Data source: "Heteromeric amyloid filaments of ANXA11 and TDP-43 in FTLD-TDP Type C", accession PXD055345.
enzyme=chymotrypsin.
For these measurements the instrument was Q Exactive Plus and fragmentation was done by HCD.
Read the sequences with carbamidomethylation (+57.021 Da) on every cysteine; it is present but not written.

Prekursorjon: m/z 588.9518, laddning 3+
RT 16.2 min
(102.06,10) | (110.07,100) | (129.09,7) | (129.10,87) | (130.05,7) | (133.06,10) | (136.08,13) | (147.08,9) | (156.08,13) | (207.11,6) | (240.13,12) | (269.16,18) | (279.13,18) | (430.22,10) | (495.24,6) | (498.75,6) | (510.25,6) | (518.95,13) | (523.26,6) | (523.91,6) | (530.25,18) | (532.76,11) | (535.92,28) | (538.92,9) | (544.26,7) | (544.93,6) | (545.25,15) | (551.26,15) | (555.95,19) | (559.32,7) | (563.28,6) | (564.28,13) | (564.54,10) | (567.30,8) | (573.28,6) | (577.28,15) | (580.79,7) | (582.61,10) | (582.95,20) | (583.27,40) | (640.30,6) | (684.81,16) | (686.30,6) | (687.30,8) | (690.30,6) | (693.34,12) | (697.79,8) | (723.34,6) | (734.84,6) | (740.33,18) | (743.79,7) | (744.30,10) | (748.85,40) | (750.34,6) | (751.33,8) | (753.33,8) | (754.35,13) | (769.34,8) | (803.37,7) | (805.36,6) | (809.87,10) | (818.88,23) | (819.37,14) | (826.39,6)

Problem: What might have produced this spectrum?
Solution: KEQMRVSHEENQHL (99%)

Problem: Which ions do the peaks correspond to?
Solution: 102.06 [immonium E], 110.07 [immonium H], 240.13 [b2-H2O+], 269.16 [y2+], 430.22 [b7++], 498.75 [b8++], 563.28 [b9++], 582.95 [prec-H2O+++], 583.27 [prec-NH3+++], 640.30 [y5+], 684.81 [b11++], 740.33 [b12-NH3++], 748.85 [b12++], 751.33 [y6-H2O+], 754.35 [y12++], 769.34 [y6+], 809.87 [y13-H2O++], 818.88 [y13++]

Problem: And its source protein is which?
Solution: ERC protein 2 (ERC2, O15083), residues 208 to 221.

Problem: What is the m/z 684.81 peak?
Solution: The ion at m/z 684.81 is b11++, corresponding to the first 11 residues (KEQMRVSHEEN), charge 2+.

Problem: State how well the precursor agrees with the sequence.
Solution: -2.1 ppm, based on a calculated m/z of 588.9530.